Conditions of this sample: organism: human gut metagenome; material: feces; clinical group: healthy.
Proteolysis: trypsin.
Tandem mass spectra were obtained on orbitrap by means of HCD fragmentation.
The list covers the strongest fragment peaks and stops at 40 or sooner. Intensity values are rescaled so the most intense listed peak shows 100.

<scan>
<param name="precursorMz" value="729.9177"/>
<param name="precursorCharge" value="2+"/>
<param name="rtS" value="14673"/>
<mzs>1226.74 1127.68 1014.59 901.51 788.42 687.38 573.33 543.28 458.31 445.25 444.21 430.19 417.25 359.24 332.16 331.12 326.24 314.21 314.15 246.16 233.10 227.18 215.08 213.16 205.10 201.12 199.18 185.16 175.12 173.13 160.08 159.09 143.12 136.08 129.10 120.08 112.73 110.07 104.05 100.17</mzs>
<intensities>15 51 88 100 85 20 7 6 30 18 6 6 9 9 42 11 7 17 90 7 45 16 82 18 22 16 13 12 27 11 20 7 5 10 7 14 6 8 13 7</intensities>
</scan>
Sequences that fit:
1. MTVLLITNDVLAR	99%
Modifications: none
Elemental formula: C64H115N17O19S
Mass error: -4.6 ppm
Backbone bonds with an ion: 11 of 12
Precursor neutral mass: 1457.821 Da
Order taken from the database: M1-T2
Marked peaks: M immonium (104.05), internal TV-CO (173.13), y1 (175.12), internal VL-CO (185.16), internal LL-CO (199.18), internal TV (201.12), a2 (205.10), internal VL (213.16), b2-H2O (215.08), internal LL (227.18), b2 (233.10), y2 (246.16), b3-H2O (314.15), internal TVL (314.21), internal VLL (326.24), internal TND (331.12), b3 (332.16), y3 (359.24), a4 (417.25), internal TNDV (430.19), internal ITND (444.21), b4 (445.25), y4 (458.31), y5 (573.33), y6 (687.38), y7 (788.42), y8 (901.51), y9 (1014.59), y10 (1127.68), y11 (1226.74)